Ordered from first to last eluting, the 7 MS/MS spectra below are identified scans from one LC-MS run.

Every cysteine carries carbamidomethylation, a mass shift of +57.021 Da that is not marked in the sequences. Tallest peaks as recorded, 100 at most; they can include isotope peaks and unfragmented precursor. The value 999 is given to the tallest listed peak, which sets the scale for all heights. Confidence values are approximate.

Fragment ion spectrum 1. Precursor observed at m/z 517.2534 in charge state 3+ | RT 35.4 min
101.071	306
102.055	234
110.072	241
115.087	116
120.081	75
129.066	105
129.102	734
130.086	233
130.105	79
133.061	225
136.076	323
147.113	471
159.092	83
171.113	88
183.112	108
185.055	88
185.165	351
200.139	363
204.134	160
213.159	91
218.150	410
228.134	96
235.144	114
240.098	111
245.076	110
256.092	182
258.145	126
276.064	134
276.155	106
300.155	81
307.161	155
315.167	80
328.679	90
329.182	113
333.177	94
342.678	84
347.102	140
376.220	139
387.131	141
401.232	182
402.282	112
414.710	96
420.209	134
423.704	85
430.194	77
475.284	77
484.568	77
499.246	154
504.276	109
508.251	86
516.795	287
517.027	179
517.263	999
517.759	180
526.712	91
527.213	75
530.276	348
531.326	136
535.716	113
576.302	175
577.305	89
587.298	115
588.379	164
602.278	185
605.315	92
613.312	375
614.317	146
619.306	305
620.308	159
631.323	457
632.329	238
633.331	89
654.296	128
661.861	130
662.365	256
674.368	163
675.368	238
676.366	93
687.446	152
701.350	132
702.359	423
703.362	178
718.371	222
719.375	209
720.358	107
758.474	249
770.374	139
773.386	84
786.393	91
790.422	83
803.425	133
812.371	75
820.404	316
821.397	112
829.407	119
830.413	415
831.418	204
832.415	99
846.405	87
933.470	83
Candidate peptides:
#1 QQM(+15.99)LENQMEVRK - 0.90
Theoretical neutral mass: 1548.7388 Da
Precursor error: -0.3 ppm
Order taken from the database: Q1-N6, V10-R11
Peaks accounted for:
101.071  a1
102.055  imm E
129.102  y1-H2O
130.086  y1-NH3
130.105  y1-H2O 13C
147.113  y1
240.098  b2-NH3
387.131  b3-NH3
402.282  y3
508.251  y8-H2O++
531.326  y4
662.365  y5
790.422  y6
Looks chimeric with: DCAVIVTQK, 2+, precursor 517.27. Ions: b2 276.064, b3 347.102, y3 376.220, y4 475.284, y7 758.474

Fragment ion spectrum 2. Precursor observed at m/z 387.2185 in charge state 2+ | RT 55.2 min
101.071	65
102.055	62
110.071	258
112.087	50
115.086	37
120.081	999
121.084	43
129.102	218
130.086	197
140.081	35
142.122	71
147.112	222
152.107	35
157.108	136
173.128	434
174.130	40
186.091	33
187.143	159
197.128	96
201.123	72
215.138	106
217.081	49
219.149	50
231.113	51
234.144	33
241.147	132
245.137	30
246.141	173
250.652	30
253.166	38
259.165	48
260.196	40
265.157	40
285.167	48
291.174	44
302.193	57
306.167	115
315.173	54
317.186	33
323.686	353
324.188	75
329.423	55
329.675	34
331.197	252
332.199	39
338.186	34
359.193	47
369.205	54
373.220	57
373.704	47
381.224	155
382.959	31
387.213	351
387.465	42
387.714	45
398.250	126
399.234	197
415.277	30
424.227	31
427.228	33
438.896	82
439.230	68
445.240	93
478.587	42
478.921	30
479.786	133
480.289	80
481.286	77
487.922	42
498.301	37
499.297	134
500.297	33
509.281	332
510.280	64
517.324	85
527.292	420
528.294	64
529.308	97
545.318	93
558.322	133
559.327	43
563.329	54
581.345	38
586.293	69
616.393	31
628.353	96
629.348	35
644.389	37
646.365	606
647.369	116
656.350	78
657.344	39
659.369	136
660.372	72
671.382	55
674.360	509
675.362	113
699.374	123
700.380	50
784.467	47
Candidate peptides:
#1 RTANPSK - 0.90
Theoretical neutral mass: 772.4192 Da
Precursor error: +4.3 ppm
Order taken from the database: R1-A3
Peaks accounted for:
112.087  imm R-NH3
129.102  y1-H2O
130.086  y1-NH3
147.112  y1
234.144  y2
331.197  y3
332.199  y3 13C
427.228  y4-H2O
445.240  y4

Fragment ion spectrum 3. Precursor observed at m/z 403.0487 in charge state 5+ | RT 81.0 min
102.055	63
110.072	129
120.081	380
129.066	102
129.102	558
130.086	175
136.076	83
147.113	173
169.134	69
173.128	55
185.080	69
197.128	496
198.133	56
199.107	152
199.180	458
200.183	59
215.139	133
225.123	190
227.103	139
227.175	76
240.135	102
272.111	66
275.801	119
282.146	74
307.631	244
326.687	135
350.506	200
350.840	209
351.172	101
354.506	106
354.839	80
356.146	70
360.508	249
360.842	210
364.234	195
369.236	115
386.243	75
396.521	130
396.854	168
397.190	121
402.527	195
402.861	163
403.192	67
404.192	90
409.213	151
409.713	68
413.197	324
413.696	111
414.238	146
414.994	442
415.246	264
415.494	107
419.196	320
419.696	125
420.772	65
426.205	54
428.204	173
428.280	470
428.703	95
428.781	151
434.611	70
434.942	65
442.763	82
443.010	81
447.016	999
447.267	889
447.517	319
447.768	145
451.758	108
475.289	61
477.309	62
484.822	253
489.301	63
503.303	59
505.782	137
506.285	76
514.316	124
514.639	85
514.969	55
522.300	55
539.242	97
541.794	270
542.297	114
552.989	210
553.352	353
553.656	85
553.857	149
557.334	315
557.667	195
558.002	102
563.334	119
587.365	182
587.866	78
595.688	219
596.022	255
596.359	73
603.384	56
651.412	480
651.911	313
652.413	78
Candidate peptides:
#1 ILPEEKPVHLPVLRRSK - 0.99
Theoretical neutral mass: 2010.2102 Da
Precursor error: -1.5 ppm
Order taken from the database: P7-V8, P11-L13, R14-S16
Peaks accounted for:
102.055  imm E
110.072  imm H
129.102  y1-H2O
130.086  y1-NH3
147.113  y1
199.180  a2
200.183  a2 13C
227.175  b2
356.146  internal PEE
369.236  y9+++
428.280  y7++
428.781  y7++ 13C
434.611  y11+++
434.942  y11+++ 13C
477.309  y12+++
484.822  y8++
489.301  b13+++
522.300  b9++
553.352  y9++
553.857  y9++ 13C
563.334  y14+++
595.688  y15+++
596.022  y15+++ 13C
596.359  y15+++ 13C2
651.412  y11++
651.911  y11++ 13C
652.413  y11++ 13C2

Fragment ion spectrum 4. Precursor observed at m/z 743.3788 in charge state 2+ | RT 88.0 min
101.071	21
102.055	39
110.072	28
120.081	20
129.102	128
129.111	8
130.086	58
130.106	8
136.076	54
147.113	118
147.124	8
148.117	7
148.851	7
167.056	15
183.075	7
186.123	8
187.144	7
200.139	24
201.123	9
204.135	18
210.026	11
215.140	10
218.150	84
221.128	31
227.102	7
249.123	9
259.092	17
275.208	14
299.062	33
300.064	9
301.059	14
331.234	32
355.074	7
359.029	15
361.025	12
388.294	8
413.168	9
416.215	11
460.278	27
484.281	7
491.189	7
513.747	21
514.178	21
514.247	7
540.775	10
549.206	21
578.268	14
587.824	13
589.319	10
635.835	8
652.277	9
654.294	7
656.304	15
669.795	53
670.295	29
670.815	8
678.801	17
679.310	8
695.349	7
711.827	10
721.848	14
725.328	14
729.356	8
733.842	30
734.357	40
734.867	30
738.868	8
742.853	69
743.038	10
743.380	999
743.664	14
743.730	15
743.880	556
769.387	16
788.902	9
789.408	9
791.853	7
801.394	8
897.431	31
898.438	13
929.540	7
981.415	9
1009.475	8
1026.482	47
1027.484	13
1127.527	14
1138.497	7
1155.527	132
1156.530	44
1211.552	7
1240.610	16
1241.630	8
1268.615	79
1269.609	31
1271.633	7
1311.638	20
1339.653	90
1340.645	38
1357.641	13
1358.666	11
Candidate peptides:
#1 (-17.03)-QAETSRLQEELAK - 0.99
Theoretical neutral mass: 1484.7471 Da
Precursor error: -2.7 ppm
Order taken from the database: Q1-A2, S5-R6
Peaks accounted for:
101.071  imm Q
102.055  imm E
129.102  y1-H2O
130.086  y1-NH3
130.106  y1-H2O 13C
147.113  y1
148.117  y1 13C
183.075  b2
200.139  y2-H2O
201.123  y2-NH3
218.150  y2
259.092  internal EE
331.234  y3
413.168  b4
460.278  y4
513.747  b9++
514.247  b9++ 13C
578.268  b10++
587.824  y10++
589.319  y5
656.304  b6
743.380  parent++
743.880  parent++ 13C
769.387  b7
897.431  b8
898.438  b8 13C
1009.475  b9-NH3
1026.482  b9
1027.484  b9 13C
1127.527  a10
1138.497  b10-NH3
1155.527  b10
1156.530  b10 13C
1240.610  a11
1268.615  b11
1269.609  b11 13C
1339.653  b12
1340.645  b12 13C

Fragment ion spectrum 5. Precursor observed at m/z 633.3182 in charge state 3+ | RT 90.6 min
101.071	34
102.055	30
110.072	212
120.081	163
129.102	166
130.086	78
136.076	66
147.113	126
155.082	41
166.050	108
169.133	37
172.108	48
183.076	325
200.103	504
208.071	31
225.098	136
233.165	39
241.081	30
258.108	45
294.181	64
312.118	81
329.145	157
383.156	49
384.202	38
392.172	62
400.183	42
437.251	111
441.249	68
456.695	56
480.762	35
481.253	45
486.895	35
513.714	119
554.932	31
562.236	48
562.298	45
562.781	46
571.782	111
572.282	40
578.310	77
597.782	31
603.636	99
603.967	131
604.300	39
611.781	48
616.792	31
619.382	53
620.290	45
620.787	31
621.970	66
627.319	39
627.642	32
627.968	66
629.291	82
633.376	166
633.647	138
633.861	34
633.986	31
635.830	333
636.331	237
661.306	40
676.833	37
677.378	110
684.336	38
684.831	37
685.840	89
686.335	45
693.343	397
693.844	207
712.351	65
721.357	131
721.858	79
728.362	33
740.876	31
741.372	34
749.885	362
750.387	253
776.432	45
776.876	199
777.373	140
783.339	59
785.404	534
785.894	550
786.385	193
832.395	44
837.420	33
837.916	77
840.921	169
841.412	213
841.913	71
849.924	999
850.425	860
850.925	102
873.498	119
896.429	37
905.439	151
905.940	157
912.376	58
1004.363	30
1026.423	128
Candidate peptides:
#1 AQEALDFYGEVRTRDK - 0.99
Theoretical neutral mass: 1896.9330 Da
Precursor error: -0.1 ppm
Order taken from the database: A1-Q2, G9-D15
Peaks accounted for:
101.071  imm Q
102.055  imm E
120.081  imm F
129.102  y1-H2O
130.086  y1-NH3
136.076  imm Y
147.113  y1
172.108  a2
183.076  b2-NH3
200.103  b2
258.108  internal QE
312.118  b3-NH3
329.145  b3
383.156  b4-NH3
400.183  b4
480.762  y8++
562.298  y9++
627.319  parent-H2O+++
627.642  parent-NH3+++
635.830  y10++
636.331  y10++ 13C
684.336  y11-H2O++
693.343  y11++
693.844  y11++ 13C
740.876  y12-H2O++
741.372  y12-NH3++
749.885  y12++
750.387  y12++ 13C
785.404  y13++
840.921  y14-H2O++
841.412  y14-NH3++
841.913  y14-NH3++ 13C
849.924  y14++
850.425  y14++ 13C
850.925  y14++ 13C2
905.439  y15-NH3++
905.940  y15-NH3++ 13C

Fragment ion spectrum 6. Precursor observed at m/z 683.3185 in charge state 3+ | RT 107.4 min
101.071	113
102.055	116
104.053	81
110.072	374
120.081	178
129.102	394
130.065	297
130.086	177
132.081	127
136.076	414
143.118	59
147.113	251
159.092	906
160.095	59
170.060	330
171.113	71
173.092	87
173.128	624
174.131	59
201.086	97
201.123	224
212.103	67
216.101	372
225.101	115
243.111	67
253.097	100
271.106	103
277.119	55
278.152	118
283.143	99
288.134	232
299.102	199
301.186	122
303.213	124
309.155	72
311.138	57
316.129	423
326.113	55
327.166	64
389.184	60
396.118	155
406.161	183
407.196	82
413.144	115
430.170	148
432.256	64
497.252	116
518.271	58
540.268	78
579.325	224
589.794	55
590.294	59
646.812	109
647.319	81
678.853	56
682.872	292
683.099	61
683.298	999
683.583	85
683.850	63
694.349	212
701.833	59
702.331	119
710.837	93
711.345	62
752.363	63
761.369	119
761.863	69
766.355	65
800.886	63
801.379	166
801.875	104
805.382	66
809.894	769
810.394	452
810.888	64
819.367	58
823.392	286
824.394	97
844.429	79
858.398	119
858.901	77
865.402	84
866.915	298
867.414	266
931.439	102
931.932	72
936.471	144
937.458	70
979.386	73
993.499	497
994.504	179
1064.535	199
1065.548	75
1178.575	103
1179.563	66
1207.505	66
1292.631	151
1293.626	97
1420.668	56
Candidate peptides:
#1 WENPTQNNAGLEDFERK - 0.99
Theoretical neutral mass: 2046.9395 Da
Precursor error: -2.9 ppm
Order taken from the database: none
Peaks accounted for:
101.071  imm Q
102.055  imm E
120.081  imm F
129.102  y1-H2O
130.086  y1-NH3
143.118  internal GL-CO
147.113  y1
159.092  imm W
160.095  imm W 13C
171.113  internal GL
212.103  internal NP
243.111  internal QN
277.119  internal FE
288.134  a2
303.213  y2
309.155  internal PTQ-H2O
316.129  b2
327.166  internal PTQ
413.144  b3-NH3
430.170  b3
432.256  y3
497.252  y8++
540.268  y14+++
579.325  y4
589.794  y10++
590.294  y10++ 13C
646.812  y11++
647.319  y11++ 13C
694.349  y5
701.833  y12-H2O++
702.331  y12-NH3++
710.837  y12++
711.345  y12++ 13C
752.363  y13-H2O++
761.369  y13++
800.886  y14-H2O++
801.379  y14-NH3++
801.875  y14-NH3++ 13C
805.382  y6-H2O
809.894  y14++
810.394  y14++ 13C
810.888  y14++ 13C2
823.392  y6
824.394  y6 13C
858.398  y15-NH3++
858.901  y15-NH3++ 13C
866.915  y15++
867.414  y15++ 13C
931.439  y16++
931.932  y16++ 13C
936.471  y7
993.499  y8
994.504  y8 13C
1064.535  y9
1065.548  y9 13C
1178.575  y10
1292.631  y11
1293.626  y11 13C
1420.668  y12

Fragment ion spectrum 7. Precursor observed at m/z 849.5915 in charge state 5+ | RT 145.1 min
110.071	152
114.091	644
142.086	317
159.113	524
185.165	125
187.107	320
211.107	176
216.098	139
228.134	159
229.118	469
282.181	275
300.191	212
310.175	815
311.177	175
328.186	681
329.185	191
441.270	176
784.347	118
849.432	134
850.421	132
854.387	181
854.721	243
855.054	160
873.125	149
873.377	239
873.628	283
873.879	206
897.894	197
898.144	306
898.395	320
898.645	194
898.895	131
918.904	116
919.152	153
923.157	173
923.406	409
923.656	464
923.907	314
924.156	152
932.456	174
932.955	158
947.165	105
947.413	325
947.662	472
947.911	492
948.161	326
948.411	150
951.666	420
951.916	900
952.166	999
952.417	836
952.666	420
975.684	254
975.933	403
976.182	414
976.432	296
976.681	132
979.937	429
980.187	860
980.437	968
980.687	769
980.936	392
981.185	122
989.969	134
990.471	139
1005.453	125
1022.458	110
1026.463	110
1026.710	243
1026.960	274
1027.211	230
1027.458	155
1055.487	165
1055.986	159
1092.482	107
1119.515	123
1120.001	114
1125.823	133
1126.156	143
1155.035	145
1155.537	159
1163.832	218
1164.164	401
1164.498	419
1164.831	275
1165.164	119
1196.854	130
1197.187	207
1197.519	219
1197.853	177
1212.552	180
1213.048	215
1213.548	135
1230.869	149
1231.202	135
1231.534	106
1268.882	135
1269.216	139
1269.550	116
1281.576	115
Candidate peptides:
#1 (+42.01)-VSVINTVDTSHEDMIHDAQMDYYGTRLATCSSDRSVK - 0.99
Theoretical neutral mass: 4242.9256 Da
Precursor error: -1.1 ppm
Order taken from the database: N5-T6, D8-I15, Y22-K37
Peaks accounted for:
110.071  imm H
114.091  a1
142.086  b1
211.107  b2-H2O
229.118  b2
300.191  a3
310.175  b3-H2O
311.177  b3-H2O 13C
328.186  b3
441.270  b4
854.387  y22+++
854.721  y22+++ 13C
855.054  y22+++ 13C2
932.456  y16++
932.955  y16++ 13C
989.969  y17++
990.471  y17++ 13C
1022.458  y9-NH3
1055.487  y18++
1055.986  y18++ 13C
1119.515  y19++
1155.035  y20++
1155.537  y20++ 13C
1163.832  y30+++
1164.164  y30+++ 13C
1164.498  y30+++ 13C2
1164.831  y30+++ 13C3
1196.854  y31+++
1197.187  y31+++ 13C
1197.519  y31+++ 13C2
1197.853  y31+++ 13C3
1212.552  y21++
1213.048  y21++ 13C
1213.548  y21++ 13C2

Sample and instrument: Sample organism: Homo sapiens. Conditions of this sample: material: brain; extract: sarkosyl-insoluble fraction; clinical group: Parkinson's disease; method: label-free LC-MS/MS, Q Exactive Plus. Digestion: trypsin. How were the ions fragmented? By HCD.